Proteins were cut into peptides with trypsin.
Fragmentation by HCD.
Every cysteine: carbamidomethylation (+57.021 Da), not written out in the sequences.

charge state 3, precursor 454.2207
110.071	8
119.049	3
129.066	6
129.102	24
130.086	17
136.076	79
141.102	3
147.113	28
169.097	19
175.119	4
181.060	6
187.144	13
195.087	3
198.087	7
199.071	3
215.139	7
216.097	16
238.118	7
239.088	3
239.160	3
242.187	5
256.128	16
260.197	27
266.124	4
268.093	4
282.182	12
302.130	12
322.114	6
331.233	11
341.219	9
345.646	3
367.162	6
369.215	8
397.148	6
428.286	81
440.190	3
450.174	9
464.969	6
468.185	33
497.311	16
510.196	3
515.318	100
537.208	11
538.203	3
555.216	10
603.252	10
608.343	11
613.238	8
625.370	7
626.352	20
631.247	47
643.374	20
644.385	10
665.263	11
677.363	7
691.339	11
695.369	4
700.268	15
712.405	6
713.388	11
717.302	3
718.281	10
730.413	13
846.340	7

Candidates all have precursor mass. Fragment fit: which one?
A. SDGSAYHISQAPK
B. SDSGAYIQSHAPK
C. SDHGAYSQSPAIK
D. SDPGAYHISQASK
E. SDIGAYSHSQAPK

Answer C: SDHGAYSQSPAIK. Compare the matched b and y ions: 3 for A, 1 for B, 12 for C, 1 for D and 1 for E.

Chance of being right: 99%
Identified fragments:
110.071: imm(H)
129.066: int GA
129.102: y1-H2O
130.086: y1-NH3
136.076: imm(Y)
141.102: int PA-CO
147.113: y1
169.097: int PA
195.087: int HG
198.087: int SQ-H2O
216.097: int SQ
238.118: int SPA-H2O
242.187: y2-H2O
256.128: int SPA
260.197: y2
266.124: int HGA
282.182: int PAI
322.114: b3-H2O
331.233: y3
369.215: int SPAI
397.148: b4
428.286: y4
440.190: a5
450.174: b5-H2O
468.185: b5
497.311: y5-H2O
515.318: y5
603.252: a6
613.238: b6-H2O
625.370: y6-H2O
626.352: y6-NH3
631.247: b6
643.374: y6
700.268: b7-H2O
712.405: y7-H2O
713.388: y7-NH3
718.281: b7
730.413: y7
846.340: b8